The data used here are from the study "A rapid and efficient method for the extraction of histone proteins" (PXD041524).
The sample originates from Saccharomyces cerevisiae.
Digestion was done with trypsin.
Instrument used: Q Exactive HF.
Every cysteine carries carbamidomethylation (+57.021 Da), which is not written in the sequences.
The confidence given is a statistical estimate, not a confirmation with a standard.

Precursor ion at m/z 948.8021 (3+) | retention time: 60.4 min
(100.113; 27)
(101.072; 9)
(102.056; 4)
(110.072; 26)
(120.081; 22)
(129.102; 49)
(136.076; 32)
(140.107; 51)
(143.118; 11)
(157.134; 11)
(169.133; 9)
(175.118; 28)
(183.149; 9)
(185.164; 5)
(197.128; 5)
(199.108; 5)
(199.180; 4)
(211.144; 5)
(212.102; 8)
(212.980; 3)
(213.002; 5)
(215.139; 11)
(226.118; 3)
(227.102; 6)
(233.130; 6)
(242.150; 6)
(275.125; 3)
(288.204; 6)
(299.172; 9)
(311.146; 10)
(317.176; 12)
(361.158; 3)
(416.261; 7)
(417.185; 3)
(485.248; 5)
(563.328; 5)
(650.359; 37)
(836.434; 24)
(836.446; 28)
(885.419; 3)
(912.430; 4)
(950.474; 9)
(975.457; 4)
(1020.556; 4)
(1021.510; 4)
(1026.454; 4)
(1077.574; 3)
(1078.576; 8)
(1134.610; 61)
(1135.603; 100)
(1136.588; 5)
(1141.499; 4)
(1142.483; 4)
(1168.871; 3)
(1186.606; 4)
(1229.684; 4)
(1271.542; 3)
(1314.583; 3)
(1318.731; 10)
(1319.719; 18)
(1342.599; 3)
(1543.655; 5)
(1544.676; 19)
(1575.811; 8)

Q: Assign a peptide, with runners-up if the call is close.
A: NDVRPEWEDEANAK[Propionyl]GGK[Propionyl]WSFQLR (confidence 90%)

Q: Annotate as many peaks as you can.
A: 101.072 [imm. Q] | 102.056 [imm. E] | 120.081 [imm. F] | 175.118 [y(1)+] | 288.204 [y(2)+] | 299.172 [int K[Propionyl]GG] | 317.176 [y(5)-NH3++] | 416.261 [y(3)+] | 485.248 [b(4)+] | 563.328 [y(4)+] | 650.359 [y(5)+] | 836.446 [y(6)+] | 1020.556 [y(7)+] | 1026.454 [b(8)+] | 1077.574 [y(8)+] | 1134.610 [y(9)+] | 1141.499 [b(9)+] | 1318.731 [y(10)+]

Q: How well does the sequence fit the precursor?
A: The theoretical value, m/z 948.7948, yields a relative error of +7.6 ppm.

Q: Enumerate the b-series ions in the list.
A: b4, b8 and b9.

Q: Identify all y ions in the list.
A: y1, y2, y3, y4, y5, y6, y7, y8, y9 and y10.